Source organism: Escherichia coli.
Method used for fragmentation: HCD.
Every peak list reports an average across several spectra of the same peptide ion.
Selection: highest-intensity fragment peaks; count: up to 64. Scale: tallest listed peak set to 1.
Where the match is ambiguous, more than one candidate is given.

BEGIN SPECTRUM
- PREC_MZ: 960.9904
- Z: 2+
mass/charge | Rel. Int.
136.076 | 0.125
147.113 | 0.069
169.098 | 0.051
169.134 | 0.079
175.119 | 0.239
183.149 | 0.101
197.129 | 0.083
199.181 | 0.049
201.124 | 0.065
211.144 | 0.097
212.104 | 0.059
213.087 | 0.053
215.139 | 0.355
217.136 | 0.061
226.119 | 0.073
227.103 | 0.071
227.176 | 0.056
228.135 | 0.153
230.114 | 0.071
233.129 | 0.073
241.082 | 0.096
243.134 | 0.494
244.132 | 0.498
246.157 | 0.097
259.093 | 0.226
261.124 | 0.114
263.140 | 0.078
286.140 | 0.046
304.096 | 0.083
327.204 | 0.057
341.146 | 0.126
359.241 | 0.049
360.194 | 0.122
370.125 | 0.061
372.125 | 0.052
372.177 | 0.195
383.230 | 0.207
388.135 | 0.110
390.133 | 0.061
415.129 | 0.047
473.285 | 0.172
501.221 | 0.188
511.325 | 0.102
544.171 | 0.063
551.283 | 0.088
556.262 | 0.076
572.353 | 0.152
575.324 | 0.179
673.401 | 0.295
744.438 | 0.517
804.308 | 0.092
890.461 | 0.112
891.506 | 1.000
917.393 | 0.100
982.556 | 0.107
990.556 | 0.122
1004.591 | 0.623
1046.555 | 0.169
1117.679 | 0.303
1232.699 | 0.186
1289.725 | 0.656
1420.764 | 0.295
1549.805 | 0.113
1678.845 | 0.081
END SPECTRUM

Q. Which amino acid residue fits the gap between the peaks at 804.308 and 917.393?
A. The distance between the peaks is 113.085, which fits the residue mass of leucine or isoleucine (L/I), 113.084.

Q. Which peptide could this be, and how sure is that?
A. LEEEMGDLLFATVNLAR (almost certain)

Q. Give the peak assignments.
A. 175.12: y1+, 199.18: internal-LL-CO, 201.12: internal-TV, 215.14: a2+, 227.18: internal-LL, 228.14: internal-NL, 241.08: internal-EE-H2O, 243.13: b2+, 246.16: y2+, 259.09: internal-EE, 286.14: internal-GDL, 304.10: internal-MGD, 327.20: internal-VNL, 359.24: y3+, 370.13: internal-EEE-H2O, 372.13: internal-EEM-H2O, 372.18: b3+, 388.14: internal-EEE, 390.13: internal-EEM, 473.29: y4+, 501.22: b4+, 572.35: y5+, 673.40: y6+, 744.44: y7+, 804.31: b7+, 891.51: y8+, 917.39: b8+, 1004.59: y9+, 1117.68: y10+, 1232.70: y11+, 1289.73: y12+, 1420.76: y13+, 1549.81: y14+, 1678.85: y15+

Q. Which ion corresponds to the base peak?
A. m/z 891.506: y8+, the last 8 residues (FATVNLAR), charge 1+.

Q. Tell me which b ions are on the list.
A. b2, b3, b4, b7 and b8.

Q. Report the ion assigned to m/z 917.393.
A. The signal at m/z 917.393 corresponds to b8+, namely the first 8 residues (LEEEMGDL), charge 1+.

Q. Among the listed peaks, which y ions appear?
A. y1, y2, y3, y4, y5, y6, y7, y8, y9, y10, y11, y12, y13, y14 and y15.